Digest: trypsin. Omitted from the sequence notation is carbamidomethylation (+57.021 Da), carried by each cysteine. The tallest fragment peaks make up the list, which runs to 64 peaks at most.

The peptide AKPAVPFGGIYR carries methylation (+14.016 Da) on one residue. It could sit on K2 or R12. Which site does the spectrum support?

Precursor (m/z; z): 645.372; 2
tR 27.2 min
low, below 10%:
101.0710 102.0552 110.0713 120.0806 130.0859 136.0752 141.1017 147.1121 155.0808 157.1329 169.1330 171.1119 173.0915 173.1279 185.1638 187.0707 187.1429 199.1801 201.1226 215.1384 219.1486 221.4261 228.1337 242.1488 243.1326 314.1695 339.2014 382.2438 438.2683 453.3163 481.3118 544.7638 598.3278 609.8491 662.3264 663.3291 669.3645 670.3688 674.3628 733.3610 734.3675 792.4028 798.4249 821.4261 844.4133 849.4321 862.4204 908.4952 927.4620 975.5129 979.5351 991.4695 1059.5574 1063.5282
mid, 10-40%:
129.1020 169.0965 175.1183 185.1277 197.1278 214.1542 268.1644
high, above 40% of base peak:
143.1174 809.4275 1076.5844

A modification at K2 accounts for b_2 at 214.1542, y_7 at 809.4275 and y_10 at 1076.5844, whereas one at R12 does not. The location is K2: AK(me)PAVPFGGIYR.

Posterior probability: 90%
Fragment assignments: 120.0806 is immonium F; 136.0752 is immonium Y; 141.1017 is internal-PA-CO; 143.1174 is internal-AV-CO; 169.0965 is internal-PA; 171.1119 is internal-AV; 175.1183 is y_1; 197.1278 is b_2-NH3; 214.1542 is b_2; 228.1337 is internal-GGI; 268.1644 is internal-PAV; 382.2438 is b_4; 453.3163 is a_5; 481.3118 is b_5; 609.8491 is y_11++; 792.4028 is y_7-NH3; 809.4275 is y_7; 908.4952 is y_8; 979.5351 is y_9; 1059.5574 is y_10-NH3; 1076.5844 is y_10